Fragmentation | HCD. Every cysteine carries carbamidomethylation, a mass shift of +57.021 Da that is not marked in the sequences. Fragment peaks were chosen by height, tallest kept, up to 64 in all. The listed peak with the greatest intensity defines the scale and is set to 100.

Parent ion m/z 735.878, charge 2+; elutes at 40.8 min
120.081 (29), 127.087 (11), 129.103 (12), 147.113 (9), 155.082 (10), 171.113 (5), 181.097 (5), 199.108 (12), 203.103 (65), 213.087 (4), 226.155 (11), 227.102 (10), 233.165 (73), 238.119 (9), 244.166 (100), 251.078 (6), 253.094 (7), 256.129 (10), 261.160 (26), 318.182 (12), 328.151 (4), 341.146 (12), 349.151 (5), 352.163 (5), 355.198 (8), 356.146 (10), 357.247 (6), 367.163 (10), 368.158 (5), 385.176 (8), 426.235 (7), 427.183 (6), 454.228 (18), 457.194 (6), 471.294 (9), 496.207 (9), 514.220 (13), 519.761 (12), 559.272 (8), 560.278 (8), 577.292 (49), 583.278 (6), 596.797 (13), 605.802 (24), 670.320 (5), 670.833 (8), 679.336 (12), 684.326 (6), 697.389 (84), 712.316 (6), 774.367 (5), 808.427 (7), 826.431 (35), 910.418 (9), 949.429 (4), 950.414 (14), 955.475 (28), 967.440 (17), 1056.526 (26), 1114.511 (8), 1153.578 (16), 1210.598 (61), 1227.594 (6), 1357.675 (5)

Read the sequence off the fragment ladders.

With m/z 735.878 and charge 2+, the precursor has a neutral mass of 1469.741 Da.

y ions in order from the C-terminus, measured from water plus a proton (19.018):
y1 147.113: +128.095 = K
y2 244.166: +97.053 = P
y3 357.247: +113.081 = L/I
y4 471.294: +114.047 = N
y6 697.389: +226.095 = tentatively E + P, order unknown
y7 826.431: +129.042 = E
y8 955.475: +129.044 = E
y9 1056.526: +101.051 = T
y10 1153.578: +97.052 = P
y11 1210.598: +57.020 = G
y12 1357.675: +147.077 = F
Mass difference, last y ion to MH+: 113.07 = L/I

b ladder from the N-terminus, baseline proton = 1.007:
b2 261.160: +260.153 = tentatively F + L/I, order unknown
b3 318.182: +57.022 = G
b 774.367: +456.185 = an unassigned stretch
b 1114.511: +340.144 = an unassigned stretch
b 1227.594: +113.083 = L/I
What is left from the last b ion to MH+ less water: 225.14 = tentatively K + P, order unknown

Together the steps give LFGPTEE<226.095>NLPK, with each open stretch written as its mass. L is written for L/I.

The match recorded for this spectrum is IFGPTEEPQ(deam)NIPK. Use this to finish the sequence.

PQ(deam) accounts for the 226.095 gap (calc. 226.095).
Whole peptide: calculated 1469.740 Da, measured 1469.741.

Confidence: strong
Other possibilities: IFGPTEEPQN(deam)IPK (very weak)
Ions assigned (top candidate): 120.081 [immonium F]; 127.087 [internal-GP-CO]; 129.103 [y1-H2O]; 147.113 [y1]; 155.082 [internal-GP]; 171.113 [internal-PT-CO]; 181.097 [internal-PT-H2O]; 199.108 [internal-PT]; 226.155 [y2-H2O]; 227.102 [internal-EP]; 233.165 [a2]; 238.119 [internal-GPT-H2O]; 244.166 [y2]; 256.129 [internal-GPT]; 261.160 [b2]; 318.182 [b3]; 328.151 [internal-PTE]; 341.146 [internal-PQ(deam)N]; 356.146 [internal-EEP]; 357.247 [y3]; 454.228 [internal-PQ(deam)NI]; 457.194 [internal-PTEE]; 471.294 [y4]; 519.761 [y9-H2O^2]; 577.292 [y10^2]; 596.797 [y11-H2O^2]; 605.802 [y11^2]; 679.336 [y12^2]; 697.389 [y6]; 774.367 [b7]; 808.427 [y7-H2O]; 826.431 [y7]; 955.475 [y8]; 1056.526 [y9]; 1114.511 [b10]; 1153.578 [y10]; 1210.598 [y11]; 1227.594 [b11]; 1357.675 [y12]